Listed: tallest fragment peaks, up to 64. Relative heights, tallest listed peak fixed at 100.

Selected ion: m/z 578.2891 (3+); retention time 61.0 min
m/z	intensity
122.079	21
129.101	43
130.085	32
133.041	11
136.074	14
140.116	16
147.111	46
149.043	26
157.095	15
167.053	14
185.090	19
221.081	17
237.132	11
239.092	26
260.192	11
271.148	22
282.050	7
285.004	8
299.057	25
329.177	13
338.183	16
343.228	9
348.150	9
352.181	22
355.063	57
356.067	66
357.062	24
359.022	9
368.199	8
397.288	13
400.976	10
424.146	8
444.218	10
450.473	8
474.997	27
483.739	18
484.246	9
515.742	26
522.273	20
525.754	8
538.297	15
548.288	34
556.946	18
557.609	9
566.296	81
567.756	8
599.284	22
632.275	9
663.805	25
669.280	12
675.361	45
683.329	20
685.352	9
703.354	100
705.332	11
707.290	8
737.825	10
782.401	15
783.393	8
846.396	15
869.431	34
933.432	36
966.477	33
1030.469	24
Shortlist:
  RNPPTHPSYFEM(ox)IK (99%)
Modified residues: oxidation on M12
Mass error: +3.0 ppm
Explained intensity: 59%
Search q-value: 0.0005
Measured neutral mass: 1731.845 Da
Peak labels: 129.101 y1-H2O, 130.085 y1-NH3, 136.074 Imm-Y, 147.111 y1, 157.095 int(PS-CO), 185.090 int(PS), 260.192 y2, 271.148 b2, 343.228 y3-CH4SO, 348.150 int(PSY), 352.181 b6++, 368.199 b3, 424.146 int(FEM(ox)), 444.218 b8++, 515.742 y8++, 525.754 b9++, 548.288 b5-H2O, 556.946 parent-CH4SO+++, 566.296 b5, 599.284 b10++, 663.805 b11++, 675.361 a6, 683.329 y5, 685.352 b6-H2O, 703.354 b6, 782.401 b7-H2O, 846.396 y6, 869.431 b8-H2O, 933.432 y7, 966.477 y8-CH4SO, 1030.469 y8

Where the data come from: The sample: organism: Nicotiana benthamiana. Protease: trypsin. Run on Orbitrap Exploris 480, fragmented with HCD.